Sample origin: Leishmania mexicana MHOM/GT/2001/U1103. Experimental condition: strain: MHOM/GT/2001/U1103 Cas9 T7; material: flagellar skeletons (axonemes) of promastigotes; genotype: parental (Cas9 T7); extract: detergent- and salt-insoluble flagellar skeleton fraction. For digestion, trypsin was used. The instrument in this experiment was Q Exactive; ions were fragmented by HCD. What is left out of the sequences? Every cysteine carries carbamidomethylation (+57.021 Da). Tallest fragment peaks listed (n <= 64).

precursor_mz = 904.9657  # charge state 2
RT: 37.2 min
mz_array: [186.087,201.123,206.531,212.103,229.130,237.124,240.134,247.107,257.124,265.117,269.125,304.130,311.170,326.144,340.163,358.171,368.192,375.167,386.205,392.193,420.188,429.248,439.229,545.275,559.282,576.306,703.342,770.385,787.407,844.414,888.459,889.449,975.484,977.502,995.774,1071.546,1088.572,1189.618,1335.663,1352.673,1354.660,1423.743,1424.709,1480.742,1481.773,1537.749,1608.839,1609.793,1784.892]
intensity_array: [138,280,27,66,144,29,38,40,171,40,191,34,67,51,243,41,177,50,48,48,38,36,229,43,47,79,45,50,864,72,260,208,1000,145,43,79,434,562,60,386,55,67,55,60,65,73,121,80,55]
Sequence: TVAGGAYTLSTPNNSTVR
Match probability: 0.99
Backbone bonds with an ion: 11 of 17
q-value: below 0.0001
From protein: 60S ribosomal protein L37a (LMXM_21_1820, E9ASW6)
Location: 63-80
Organism: Leishmania mexicana
Stretches of unproven order: T1-V2, P12-N13, N14-R18
Marked peaks: internal-AGG 186.087 | b2 201.123 | internal-PN 212.103 | internal-YT-CO 237.124 | internal-YT-H2O 247.107 | internal-AGGA 257.124 | internal-YT 265.117 | b4-H2O 311.170 | internal-PNN 326.144 | b5-H2O 368.192 | b5 386.205 | b6-H2O 439.229 | y5-NH3 559.282 | y5 576.306 | b8-H2O 703.342 | y7-NH3 770.385 | y7 787.407 | y8 888.459 | y9 975.484 | y10-NH3 1071.546 | y10 1088.572 | y11 1189.618 | y12-NH3 1335.663 | y12 1352.673 | y13 1423.743 | y14 1480.742 | y15 1537.749